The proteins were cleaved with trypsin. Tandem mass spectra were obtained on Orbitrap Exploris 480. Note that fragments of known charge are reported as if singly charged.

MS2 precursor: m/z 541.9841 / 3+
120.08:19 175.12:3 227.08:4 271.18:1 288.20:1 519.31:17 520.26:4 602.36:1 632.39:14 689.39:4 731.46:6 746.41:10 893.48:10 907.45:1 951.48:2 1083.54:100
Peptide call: (tmtpro)-VDLVFGSNSILR
Conf.: 99%
Also possible: -
Theoretical neutral mass: 1622.9316 Da; Error: -0.7 ppm; Bond coverage: 8 of 11; Measured neutral mass: 1622.930 Da
Peak identities: 120.08 -> imm F; 175.12 -> y1; 271.18 -> y2-17; 288.20 -> y2; 519.31 -> b2; 602.36 -> y5; 632.39 -> b3; 689.39 -> y6; 731.46 -> b4; 746.41 -> y7; 893.48 -> y8